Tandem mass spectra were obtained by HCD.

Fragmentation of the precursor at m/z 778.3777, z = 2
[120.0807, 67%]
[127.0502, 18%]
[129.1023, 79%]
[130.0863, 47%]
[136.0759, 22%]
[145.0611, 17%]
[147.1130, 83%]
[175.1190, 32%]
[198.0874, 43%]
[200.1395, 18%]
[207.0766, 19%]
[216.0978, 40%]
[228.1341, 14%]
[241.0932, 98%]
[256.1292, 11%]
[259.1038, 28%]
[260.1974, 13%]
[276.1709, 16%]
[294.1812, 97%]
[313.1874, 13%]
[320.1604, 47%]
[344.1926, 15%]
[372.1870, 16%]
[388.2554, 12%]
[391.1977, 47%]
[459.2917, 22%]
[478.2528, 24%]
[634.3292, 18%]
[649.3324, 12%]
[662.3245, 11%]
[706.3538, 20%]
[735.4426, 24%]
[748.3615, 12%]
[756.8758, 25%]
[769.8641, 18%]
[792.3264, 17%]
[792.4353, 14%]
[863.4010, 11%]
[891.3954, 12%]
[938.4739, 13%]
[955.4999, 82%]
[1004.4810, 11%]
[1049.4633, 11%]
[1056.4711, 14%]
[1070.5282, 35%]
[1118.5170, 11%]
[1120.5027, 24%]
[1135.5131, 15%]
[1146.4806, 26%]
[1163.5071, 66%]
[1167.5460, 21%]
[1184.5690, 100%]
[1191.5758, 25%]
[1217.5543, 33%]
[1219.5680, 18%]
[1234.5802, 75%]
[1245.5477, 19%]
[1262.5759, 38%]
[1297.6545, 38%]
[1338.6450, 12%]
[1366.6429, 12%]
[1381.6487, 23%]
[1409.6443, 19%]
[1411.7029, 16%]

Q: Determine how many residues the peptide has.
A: A total of 12 residues.

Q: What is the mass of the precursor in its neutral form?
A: Computed: 1554.741 Da. Method: (m/z − 1.00728) × 2.

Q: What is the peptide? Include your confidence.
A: (carb)-TNLNDYRENVFK (99%)

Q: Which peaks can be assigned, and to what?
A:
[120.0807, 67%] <immonium F>
[127.0502, 18%] <unknown>
[129.1023, 79%] <y1-18>
[130.0863, 47%] <y1-17>
[136.0759, 22%] <immonium Y>
[145.0611, 17%] <b1>
[147.1130, 83%] <y1>
[175.1190, 32%] <unknown>
[198.0874, 43%] <unknown>
[200.1395, 18%] <internal-NL-28>
[207.0766, 19%] <unknown>
[216.0978, 40%] <unknown>
[228.1341, 14%] <internal-NL>
[241.0932, 98%] <b2-18>
[256.1292, 11%] <unknown>
[259.1038, 28%] <b2>
[260.1974, 13%] <unknown>
[276.1709, 16%] <y2-18>
[294.1812, 97%] <y2>
[313.1874, 13%] <unknown>
[320.1604, 47%] <unknown>
[344.1926, 15%] <a3>
[372.1870, 16%] <b3>
[388.2554, 12%] <unknown>
[391.1977, 47%] <unknown>
[459.2917, 22%] <unknown>
[478.2528, 24%] <y7^2+>
[634.3292, 18%] <unknown>
[649.3324, 12%] <y10^2+>
[662.3245, 11%] <unknown>
[706.3538, 20%] <y11^2+>
[735.4426, 24%] <unknown>
[748.3615, 12%] <unknown>
[756.8758, 25%] <unknown>
[769.8641, 18%] <p-17^2+>
[792.3264, 17%] <unknown>
[792.4353, 14%] <y6>
[863.4010, 11%] <unknown>
[891.3954, 12%] <unknown>
[938.4739, 13%] <y7-17>
[955.4999, 82%] <y7>
[1004.4810, 11%] <unknown>
[1049.4633, 11%] <b8>
[1056.4711, 14%] <unknown>
[1070.5282, 35%] <y8>
[1118.5170, 11%] <unknown>
[1120.5027, 24%] <unknown>
[1135.5131, 15%] <a9>
[1146.4806, 26%] <b9-17>
[1163.5071, 66%] <b9>
[1167.5460, 21%] <y9-17>
[1184.5690, 100%] <y9>
[1191.5758, 25%] <unknown>
[1217.5543, 33%] <unknown>
[1219.5680, 18%] <unknown>
[1234.5802, 75%] <a10>
[1245.5477, 19%] <b10-17>
[1262.5759, 38%] <b10>
[1297.6545, 38%] <y10>
[1338.6450, 12%] <unknown>
[1366.6429, 12%] <unknown>
[1381.6487, 23%] <a11>
[1409.6443, 19%] <b11>
[1411.7029, 16%] <y11>

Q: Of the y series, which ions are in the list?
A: y1, y2, y6, y7, y8, y9, y10 and y11.

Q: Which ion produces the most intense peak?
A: m/z 1184.5690 is due to y9, that is, the last 9 residues (NDYRENVFK), charge 1+.